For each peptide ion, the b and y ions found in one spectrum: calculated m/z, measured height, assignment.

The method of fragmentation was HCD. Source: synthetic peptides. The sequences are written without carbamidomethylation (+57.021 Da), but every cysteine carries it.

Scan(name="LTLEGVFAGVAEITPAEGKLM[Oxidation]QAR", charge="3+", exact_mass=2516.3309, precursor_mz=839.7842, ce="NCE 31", mz_array=np.array([175.119, 215.139, 261.129, 457.266, 514.287, 521.250, 558.795, 609.319, 613.356, 730.382, 762.429, 765.901, 819.451, 843.946, 879.464, 942.509, 948.493, 952.999, 999.051, 1031.043, 1095.565, 1116.583, 1217.631, 1330.715, 1530.794]), intensity_array=np.array([3967, 8809, 1072, 1270, 1366, 692, 4170, 2054, 1215, 894, 1158, 3408, 3264, 5635, 4937, 991, 2034, 5864, 1221, 4216, 2537, 10000, 5190, 2058, 1719]), ion=["y1", "b2", "y4++", "b4", "b5", "y4", "y10++", "y11++", "b6", "y13++", "y6", "y14++", "y7", "y16++", "y17++", "b19++", "y8", "y18++", "b20++", "y20++", "y21++", "y10", "y11", "y12", "y14"])

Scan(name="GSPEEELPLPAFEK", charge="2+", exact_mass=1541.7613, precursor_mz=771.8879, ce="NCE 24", mz_array=np.array([145.061, 147.113, 242.114, 276.155, 371.156, 401.229, 423.224, 494.261, 500.199, 586.814, 591.314, 629.241, 651.335, 699.861, 704.398, 742.325, 743.377, 801.451, 839.378, 914.535, 952.462, 1043.577, 1049.515, 1120.552, 1172.620, 1267.620, 1301.662, 1396.663, 1398.715]), intensity_array=np.array([63, 138, 80, 256, 338, 27, 326, 89, 515, 17, 2091, 789, 21, 10000, 190, 1616, 72, 6777, 93, 1428, 393, 1015, 22, 85, 906, 72, 252, 42, 102]), ion=["b2", "y1", "b3", "y2", "b4", "y7++", "y3", "y4", "b5", "y10++", "y5", "b6", "y11++", "y12++", "y6", "b7", "y13++", "y7", "b8", "y8", "b9", "y9", "b10", "b11", "y10", "b12", "y11", "b13", "y12"])

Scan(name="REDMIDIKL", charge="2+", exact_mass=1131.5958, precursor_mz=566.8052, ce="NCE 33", mz_array=np.array([132.102, 260.197, 286.151, 323.155, 373.281, 380.668, 401.178, 488.308, 501.258, 532.218, 645.302, 760.329, 873.413, 1001.508]), intensity_array=np.array([161, 1644, 66, 32, 488, 23, 653, 54, 51, 785, 547, 10000, 2114, 148]), ion=["y1", "y2", "b2", "b5++", "y3", "b6++", "b3", "y4", "b8++", "b4", "b5", "b6", "b7", "b8"])

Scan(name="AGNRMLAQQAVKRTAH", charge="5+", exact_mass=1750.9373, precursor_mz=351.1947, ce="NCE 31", mz_array=np.array([129.066, 156.077, 227.114, 306.682, 322.171, 356.217, 357.689, 391.735, 399.210, 455.764, 484.263, 519.794, 530.250, 555.312, 612.358, 643.334, 711.426, 714.372, 782.463, 910.522]), intensity_array=np.array([1053, 10000, 448, 760, 214, 1242, 173, 2115, 1088, 665, 1276, 258, 778, 677, 2471, 1833, 1409, 497, 1087, 450]), ion=["b2", "y1", "y2", "y5++", "b6++", "y6++", "b7++", "y7++", "b4", "y8++", "y4", "y9++", "b5", "y10++", "y5", "b6", "y6", "b7", "y7", "y8"])

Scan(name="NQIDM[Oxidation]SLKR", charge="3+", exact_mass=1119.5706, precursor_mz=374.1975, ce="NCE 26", mz_array=np.array([175.119, 208.653, 243.109, 252.169, 303.214, 325.686, 356.193, 383.200, 416.298, 439.742, 503.330, 503.771, 650.365, 765.392, 878.476]), intensity_array=np.array([576, 37, 784, 298, 437, 1992, 202, 10000, 324, 4077, 1332, 173, 411, 858, 50]), ion=["y1", "y3++", "b2", "y4++", "y2", "y5++", "b3", "y6++", "y3", "y7++", "y4", "y8++", "y5", "y6", "y7"])

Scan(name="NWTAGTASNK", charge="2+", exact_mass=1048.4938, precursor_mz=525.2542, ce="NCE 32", mz_array=np.array([147.113, 261.156, 289.151, 301.130, 348.188, 375.193, 402.177, 419.225, 468.233, 473.214, 520.273, 577.294, 648.331, 702.321, 749.379, 789.353, 935.458]), intensity_array=np.array([284, 829, 27, 3428, 1304, 49, 724, 907, 157, 186, 557, 3110, 5073, 26, 10000, 25, 146]), ion=["y1", "y2", "y6++", "b2", "y3", "y8++", "b3", "y4", "y9++", "b4", "y5", "y6", "y7", "b7", "y8", "b8", "y9"])

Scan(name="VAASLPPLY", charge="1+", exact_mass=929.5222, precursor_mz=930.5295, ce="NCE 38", mz_array=np.array([171.113, 182.081, 242.150, 295.165, 329.182, 392.218, 442.266, 489.271, 539.319, 636.372]), intensity_array=np.array([1100, 270, 414, 1331, 317, 4866, 36, 10000, 8, 28]), ion=["b2", "y1", "b3", "y2", "b4", "y3", "b5", "y4", "b6", "b7"])

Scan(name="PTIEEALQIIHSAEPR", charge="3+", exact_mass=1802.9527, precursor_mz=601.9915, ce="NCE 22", mz_array=np.array([199.108, 272.172, 312.192, 348.675, 405.217, 441.234, 461.759, 472.251, 525.788, 559.283, 570.277, 617.849, 623.346, 641.314, 682.370, 696.342, 702.380, 746.891, 754.398, 766.901, 803.433, 809.426, 815.428, 853.957, 995.541]), intensity_array=np.array([3972, 7622, 906, 1091, 1048, 1292, 812, 914, 1428, 4404, 752, 2241, 2192, 1134, 4233, 3040, 1207, 8013, 1583, 7910, 10000, 1217, 1318, 3567, 956]), ion=["b2", "y2", "b3", "y6++", "y7++", "b4", "y8++", "y4", "y9++", "y5", "b5", "y11++", "b11++", "b6", "y12++", "y6", "b13++", "y13++", "b7", "b14++", "y14++", "y7", "b15++", "y15++", "b9"])

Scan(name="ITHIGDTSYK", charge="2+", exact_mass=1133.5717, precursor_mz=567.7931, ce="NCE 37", mz_array=np.array([147.113, 215.139, 310.176, 352.198, 397.208, 460.727, 465.282, 498.256, 511.251, 613.283, 670.304, 783.388, 920.447, 1021.495]), intensity_array=np.array([6035, 510, 4429, 7642, 2441, 6758, 1106, 5391, 1923, 606, 10000, 9409, 2173, 476]), ion=["y1", "b2", "y2", "b3", "y3", "y8++", "b4", "y4", "y9++", "y5", "y6", "y7", "y8", "y9"])

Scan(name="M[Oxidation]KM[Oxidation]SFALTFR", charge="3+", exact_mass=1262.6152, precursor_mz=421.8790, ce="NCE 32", mz_array=np.array([175.119, 212.090, 212.121, 255.606, 268.663, 276.138, 322.187, 329.140, 423.173, 423.235, 510.205, 536.319, 545.259, 607.356, 657.273, 728.311, 754.425]), intensity_array=np.array([3821, 134, 223, 230, 172, 890, 2544, 138, 621, 10000, 1438, 7554, 124, 6938, 557, 750, 102]), ion=["y1", "b3++", "y3++", "b4++", "y4++", "b2", "y2", "b5++", "b3", "y3", "b4", "y4", "b9++", "y5", "b5", "b6", "y6"])

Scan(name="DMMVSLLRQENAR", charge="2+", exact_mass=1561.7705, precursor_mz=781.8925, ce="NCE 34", mz_array=np.array([175.119, 246.156, 247.075, 360.199, 378.115, 387.204, 477.184, 489.242, 500.288, 543.804, 564.216, 593.339, 617.300, 658.859, 724.379, 773.401, 946.485, 1086.601, 1203.586, 1317.629]), intensity_array=np.array([7100, 988, 6270, 2429, 4761, 391, 958, 755, 453, 765, 292, 369, 1737, 395, 10000, 4312, 490, 393, 594, 253]), ion=["y1", "y2", "b2", "y3", "b3", "y6++", "b4", "y4", "y8++", "y9++", "b5", "y10++", "y5", "y11++", "y12++", "y6", "b8", "y9", "b10", "b11"])